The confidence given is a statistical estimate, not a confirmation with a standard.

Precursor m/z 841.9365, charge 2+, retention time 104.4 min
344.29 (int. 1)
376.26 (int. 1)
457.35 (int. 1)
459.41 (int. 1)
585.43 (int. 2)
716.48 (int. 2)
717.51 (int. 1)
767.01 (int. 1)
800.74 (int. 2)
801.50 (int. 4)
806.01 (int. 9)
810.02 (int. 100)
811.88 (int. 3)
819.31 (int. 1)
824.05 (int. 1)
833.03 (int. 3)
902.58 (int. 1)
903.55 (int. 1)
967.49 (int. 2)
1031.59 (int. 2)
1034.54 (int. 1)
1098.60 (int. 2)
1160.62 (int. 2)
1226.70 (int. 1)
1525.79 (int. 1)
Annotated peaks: [(344.29, "b1 +(tmt)-N"), (457.35, "b2 +L"), (585.43, "b3 +Q"), (716.48, "b4 +M"), (902.58, "b5 +W"), (1031.59, "b6 +E"), (1160.62, "b7 +E"), (833.03, "precursor-H2O²⁺"), (717.51, "b4+i")]
Likeliest peptide: (tmt)-NLQMWEEM(ox)K(tmt)
Confidence: 90%
Mass error: +0.7 ppm | Backbone bonds with an ion: 7 of 8 | Taxon: Homo sapiens | Residues the ladder does not order: M8-K9

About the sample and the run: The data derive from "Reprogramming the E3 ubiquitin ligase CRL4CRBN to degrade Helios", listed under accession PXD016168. The sample originates from Homo sapiens. Sample details: run type: fraction series; strain: Jurkat; material: cells; health: T-cell acute lymphoblastic leukemia cell line; time: 4 hours; tmt channels: vehicle (DMSO) x3, ALV1 1 µM, ALV2 1 µM; fraction: 15. The enzyme used for digestion was trypsin. Instrument = Orbitrap Fusion Lumos; fragmentation = CID. Low-resolution MS/MS; allow 0.5 m/z on fragment masses.